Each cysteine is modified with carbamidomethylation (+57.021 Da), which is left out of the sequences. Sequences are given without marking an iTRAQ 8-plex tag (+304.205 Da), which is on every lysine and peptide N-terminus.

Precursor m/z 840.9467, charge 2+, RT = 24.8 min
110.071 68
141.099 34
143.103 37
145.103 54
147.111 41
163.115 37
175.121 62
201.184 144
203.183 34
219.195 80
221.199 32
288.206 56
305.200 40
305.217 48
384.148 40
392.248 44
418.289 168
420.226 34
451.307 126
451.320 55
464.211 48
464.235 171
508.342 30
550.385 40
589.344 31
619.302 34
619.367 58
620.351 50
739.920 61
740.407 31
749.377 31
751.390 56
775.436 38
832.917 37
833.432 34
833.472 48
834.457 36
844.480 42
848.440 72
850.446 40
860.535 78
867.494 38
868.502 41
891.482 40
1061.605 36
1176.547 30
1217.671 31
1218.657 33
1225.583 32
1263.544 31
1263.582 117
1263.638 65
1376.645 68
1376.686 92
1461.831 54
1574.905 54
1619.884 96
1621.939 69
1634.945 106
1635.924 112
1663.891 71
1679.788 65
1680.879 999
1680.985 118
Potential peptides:
#1 LSNVDVGIDMGTR [very strong]
Modified residues: only the fixed ones; Chemical formula: C63[13C]7H121N20[15N]O24S; Monoisotopic mass: 1679.8819 Da; Precursor mass error: -1.8 ppm; Share of listed intensity explained: 16%; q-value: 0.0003; Residues the ladder does not order: V4-D5, V6-D9, M10-T12
Marked peaks: y1 = 175.121; b1 = 418.289; y4 = 464.235; b3 = 619.367; b5 = 833.472; y8 = 848.440; y11 = 1176.547; b9 = 1217.671; y12 = 1263.582

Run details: The sample originates from Arachis hypogaea. The proteins underwent trypsin digestion. The data come from TripleTOF 5600.